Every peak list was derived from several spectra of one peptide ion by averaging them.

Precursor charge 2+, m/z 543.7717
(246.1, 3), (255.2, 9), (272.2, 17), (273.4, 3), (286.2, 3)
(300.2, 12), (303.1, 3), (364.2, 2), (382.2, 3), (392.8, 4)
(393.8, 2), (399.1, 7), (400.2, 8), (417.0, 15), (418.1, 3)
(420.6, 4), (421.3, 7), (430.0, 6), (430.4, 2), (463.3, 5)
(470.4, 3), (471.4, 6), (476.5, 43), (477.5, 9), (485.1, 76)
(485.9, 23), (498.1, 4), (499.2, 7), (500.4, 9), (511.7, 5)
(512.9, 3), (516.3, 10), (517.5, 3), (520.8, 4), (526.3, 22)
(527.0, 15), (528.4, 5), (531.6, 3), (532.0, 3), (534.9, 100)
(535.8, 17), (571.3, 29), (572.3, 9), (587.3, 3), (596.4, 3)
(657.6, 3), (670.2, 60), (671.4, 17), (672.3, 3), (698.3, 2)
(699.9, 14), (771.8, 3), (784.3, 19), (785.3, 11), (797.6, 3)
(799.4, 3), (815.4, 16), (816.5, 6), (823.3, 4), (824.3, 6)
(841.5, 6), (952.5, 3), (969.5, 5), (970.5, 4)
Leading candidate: DRPMAVNGQV (confidence 99%)
PTMs: none | Molecular formula: C44H75N15O15S | Share of listed intensity explained: 60% | Stretches of unproven order: D1-R2, P3-M4
Fragment ions:
(246.1, 3) [y2+], (255.2, 9) [b2-NH3+], (272.2, 17) [b2+], (273.4, 3) [?], (286.2, 3) [?]
(300.2, 12) [?], (303.1, 3) [y3+], (364.2, 2) [?], (382.2, 3) [?], (392.8, 4) [?]
(393.8, 2) [?], (399.1, 7) [?], (400.2, 8) [y4-NH3+], (417.0, 15) [y4+], (418.1, 3) [y4+ iso1]
(420.6, 4) [?], (421.3, 7) [?], (430.0, 6) [?], (430.4, 2) [?], (463.3, 5) [?]
(470.4, 3) [?], (471.4, 6) [?], (476.5, 43) [?], (477.5, 9) [?], (485.1, 76) [b9++]
(485.9, 23) [?], (498.1, 4) [?], (499.2, 7) [?], (500.4, 9) [b4+], (511.7, 5) [?]
(512.9, 3) [?], (516.3, 10) [y5+], (517.5, 3) [?], (520.8, 4) [?], (526.3, 22) [?]
(527.0, 15) [?], (528.4, 5) [?], (531.6, 3) [?], (532.0, 3) [?], (534.9, 100) [p-H2O++]
(535.8, 17) [?], (571.3, 29) [b5+], (572.3, 9) [b5+ iso1], (587.3, 3) [y6+], (596.4, 3) [?]
(657.6, 3) [?], (670.2, 60) [b6+], (671.4, 17) [?], (672.3, 3) [?], (698.3, 2) [?]
(699.9, 14) [?], (771.8, 3) [?], (784.3, 19) [b7+], (785.3, 11) [b7+ iso1], (797.6, 3) [?]
(799.4, 3) [?], (815.4, 16) [y8+], (816.5, 6) [y8+ iso1], (823.3, 4) [b8-H2O+], (824.3, 6) [b8-NH3+]
(841.5, 6) [b8+], (952.5, 3) [b9-NH3+], (969.5, 5) [b9+], (970.5, 4) [b9+ iso1]

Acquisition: The sample was prepared from Escherichia coli. Fragmented using CID. Fragment tolerance: 0.5 m/z.